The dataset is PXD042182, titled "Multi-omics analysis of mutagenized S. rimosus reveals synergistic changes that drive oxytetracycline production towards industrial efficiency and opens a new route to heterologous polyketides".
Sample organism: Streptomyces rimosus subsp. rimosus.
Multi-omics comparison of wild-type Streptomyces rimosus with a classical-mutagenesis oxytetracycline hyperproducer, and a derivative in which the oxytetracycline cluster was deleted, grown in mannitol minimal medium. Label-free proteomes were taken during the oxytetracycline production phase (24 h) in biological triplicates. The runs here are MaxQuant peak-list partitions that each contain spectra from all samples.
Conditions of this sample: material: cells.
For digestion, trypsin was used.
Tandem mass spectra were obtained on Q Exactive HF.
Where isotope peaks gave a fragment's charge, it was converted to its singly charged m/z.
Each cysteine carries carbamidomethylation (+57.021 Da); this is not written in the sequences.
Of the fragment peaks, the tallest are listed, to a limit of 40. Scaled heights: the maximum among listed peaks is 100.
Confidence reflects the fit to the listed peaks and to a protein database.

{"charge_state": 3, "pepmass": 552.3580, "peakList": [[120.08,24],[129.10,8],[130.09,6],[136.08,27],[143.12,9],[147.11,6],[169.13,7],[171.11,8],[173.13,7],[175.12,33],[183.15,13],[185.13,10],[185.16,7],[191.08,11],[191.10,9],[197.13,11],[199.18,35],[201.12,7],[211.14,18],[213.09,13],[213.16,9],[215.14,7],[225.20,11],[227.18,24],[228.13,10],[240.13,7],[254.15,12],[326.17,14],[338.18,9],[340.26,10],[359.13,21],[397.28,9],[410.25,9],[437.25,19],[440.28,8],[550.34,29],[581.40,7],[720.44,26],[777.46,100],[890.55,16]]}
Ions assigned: 136.08 [immonium Y] | 143.12 [int(VA-CO)] | 171.11 [int(VA)] | 175.12 [y1] | 185.13 [int(AL)] | 185.16 [int(LV-CO)] | 199.18 [a2] | 213.16 [int(LV)] | 227.18 [b2] | 228.13 [int(IGG)] | 338.18 [y2] | 340.26 [b3] | 397.28 [int(LLVA)] | 437.25 [y3] | 550.34 [y4] | 720.44 [y6] | 777.46 [y7] | 890.55 [y8]
Interpretation: LLLVALAAIGGLLVYR
Probability: 0.99
Formula: C80H139N19O18; Mass error: -1.4 ppm; Bond coverage: 9 of 15; Taxon: Streptomyces rimosus; Measured neutral mass: 1654.052 Da